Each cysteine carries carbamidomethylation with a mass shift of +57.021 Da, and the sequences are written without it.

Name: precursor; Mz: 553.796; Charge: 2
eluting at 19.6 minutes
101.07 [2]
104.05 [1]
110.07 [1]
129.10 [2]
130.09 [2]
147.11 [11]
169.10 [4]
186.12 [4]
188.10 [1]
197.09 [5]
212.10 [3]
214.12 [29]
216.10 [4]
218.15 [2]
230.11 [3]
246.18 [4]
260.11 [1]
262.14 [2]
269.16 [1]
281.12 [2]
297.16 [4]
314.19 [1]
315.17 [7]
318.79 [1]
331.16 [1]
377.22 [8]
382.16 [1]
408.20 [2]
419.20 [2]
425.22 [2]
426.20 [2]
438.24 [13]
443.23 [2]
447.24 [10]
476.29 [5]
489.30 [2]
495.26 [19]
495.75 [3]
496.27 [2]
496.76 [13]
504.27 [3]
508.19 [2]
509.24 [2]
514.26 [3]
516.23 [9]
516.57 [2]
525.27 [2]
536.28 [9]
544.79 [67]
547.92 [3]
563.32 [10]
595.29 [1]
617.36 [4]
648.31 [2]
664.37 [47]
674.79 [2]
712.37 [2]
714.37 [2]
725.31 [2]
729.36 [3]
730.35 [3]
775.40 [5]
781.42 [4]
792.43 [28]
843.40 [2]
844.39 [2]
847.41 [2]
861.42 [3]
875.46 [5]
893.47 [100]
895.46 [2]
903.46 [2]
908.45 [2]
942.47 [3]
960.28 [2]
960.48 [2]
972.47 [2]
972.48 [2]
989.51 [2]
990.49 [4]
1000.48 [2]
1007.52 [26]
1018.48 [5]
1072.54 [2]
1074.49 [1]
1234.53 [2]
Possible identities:
1. VNTQTSVMVK (99%)
Modifications: none
Molecular formula: C46H83N13O16S
Monoisotopic mass: 1105.5801 Da
Bond coverage: 9 of 9
Protein match: Beta-galactosidase (CEY00_Acc12936, A0A2R6QUL1)
Residues: 413-422
Taxon: Actinidia chinensis
Measured neutral mass: 1105.577 Da
Stretches of unproven order: none
Assigned peaks: 893.47: y8; 544.79: prec-18^2+; 664.37: y6; 214.12: b2; 792.43: y7; 1007.52: y9; 495.26: y9-18^2+; 438.24: y8-18^2+; 147.11: y1; 563.32: y5; 447.24: y8^2+; 377.22: y3; 315.17: b3; 875.46: y8-18; 197.09: b2-17; 775.40: y7-17; 476.29: y4; 186.12: a2; 990.49: y9-17; 246.18: y2; 297.16: b3-18; 495.75: y9-17^2+; 942.47: b9-18; 504.27: y9^2+; 230.11: int. TQ; 212.10: int. TQ-18; 861.42: b8; 426.20: b4-17; 960.48: b9; 443.23: b4; 712.37: b7-18; 843.40: b8-18; 101.07: Imm-Q; 989.51: y9-18; 844.39: b8-17; 419.20: int. TSVM; 425.22: b4-18; 104.05: Imm-M

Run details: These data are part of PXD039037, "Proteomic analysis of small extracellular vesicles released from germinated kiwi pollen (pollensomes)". Taxon: Actinidia chinensis. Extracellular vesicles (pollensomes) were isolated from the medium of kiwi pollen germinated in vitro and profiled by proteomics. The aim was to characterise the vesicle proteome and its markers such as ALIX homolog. Sample conditions: material: extracellular vesicles from pollen; treatment: germinated pollen; medium: germination medium (10% sucrose, boric acid, calcium nitrate). The protease here was trypsin. Data were collected on TripleTOF 6600.